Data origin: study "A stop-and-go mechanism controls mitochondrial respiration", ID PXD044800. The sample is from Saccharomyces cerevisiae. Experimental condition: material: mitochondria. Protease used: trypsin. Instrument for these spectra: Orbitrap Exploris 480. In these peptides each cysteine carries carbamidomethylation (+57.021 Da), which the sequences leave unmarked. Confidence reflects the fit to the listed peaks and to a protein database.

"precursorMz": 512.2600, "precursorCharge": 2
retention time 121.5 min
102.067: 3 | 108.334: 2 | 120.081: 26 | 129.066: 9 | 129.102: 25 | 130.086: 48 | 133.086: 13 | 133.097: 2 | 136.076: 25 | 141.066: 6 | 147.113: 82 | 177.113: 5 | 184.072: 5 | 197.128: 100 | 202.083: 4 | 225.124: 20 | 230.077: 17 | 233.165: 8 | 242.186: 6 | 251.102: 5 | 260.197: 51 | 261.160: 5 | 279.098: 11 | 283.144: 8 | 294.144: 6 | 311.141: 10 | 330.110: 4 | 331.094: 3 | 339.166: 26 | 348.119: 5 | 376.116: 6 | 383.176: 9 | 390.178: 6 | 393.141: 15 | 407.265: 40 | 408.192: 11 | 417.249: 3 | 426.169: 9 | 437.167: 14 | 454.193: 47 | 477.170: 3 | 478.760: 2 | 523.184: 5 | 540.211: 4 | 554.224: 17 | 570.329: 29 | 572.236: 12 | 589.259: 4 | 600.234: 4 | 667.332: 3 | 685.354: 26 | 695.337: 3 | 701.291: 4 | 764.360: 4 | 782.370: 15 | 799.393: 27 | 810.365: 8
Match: (pyro)-QLNDYFLK
Chance of being right: 99%
PTMs: cyclisation to pyroglutamate on the N-terminus
Formula: C49H70N10O14
Precursor mass error: -1.8 ppm
Explained intensity: 80%
Cleavages seen: 6 of 7
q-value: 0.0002
From protein: Small ribosomal subunit protein uS9m (MRPS9, P38120)
Organism: Saccharomyces cerevisiae
Neutral mass: 1022.505 Da
Residues whose order the peaks leave open: Q1-L2
Annotated peaks:
102.067: 3 [n/a] | 108.334: 2 [n/a] | 120.081: 26 [immonium F] | 129.066: 9 [n/a] | 129.102: 25 [y1-H2O] | 130.086: 48 [y1-NH3] | 133.086: 13 [n/a] | 133.097: 2 [n/a] | 136.076: 25 [immonium Y] | 141.066: 6 [n/a] | 147.113: 82 [y1] | 177.113: 5 [n/a] | 184.072: 5 [n/a] | 197.128: 100 [a2] | 202.083: 4 [int(ND-CO)] | 225.124: 20 [b2] | 230.077: 17 [int(ND)] | 233.165: 8 [int(FL-CO)] | 242.186: 6 [y2-H2O] | 251.102: 5 [int(DY-CO)] | 260.197: 51 [y2] | 261.160: 5 [int(FL)] | 279.098: 11 [int(DY)] | 283.144: 8 [int(YF-CO)] | 294.144: 6 [n/a] | 311.141: 10 [int(YF)] | 330.110: 4 [n/a] | 331.094: 3 [n/a] | 339.166: 26 [b3] | 348.119: 5 [n/a] | 376.116: 6 [n/a] | 383.176: 9 [n/a] | 390.178: 6 [n/a] | 393.141: 15 [int(NDY)] | 407.265: 40 [y3] | 408.192: 11 [n/a] | 417.249: 3 [n/a] | 426.169: 9 [n/a] | 437.167: 14 [b4-NH3] | 454.193: 47 [b4] | 477.170: 3 [n/a] | 478.760: 2 [n/a] | 523.184: 5 [n/a] | 540.211: 4 [int(NDYF)] | 554.224: 17 [n/a] | 570.329: 29 [y4] | 572.236: 12 [n/a] | 589.259: 4 [n/a] | 600.234: 4 [b5-NH3] | 667.332: 3 [n/a] | 685.354: 26 [y5] | 695.337: 3 [n/a] | 701.291: 4 [n/a] | 764.360: 4 [n/a] | 782.370: 15 [y6-NH3] | 799.393: 27 [y6] | 810.365: 8 [n/a]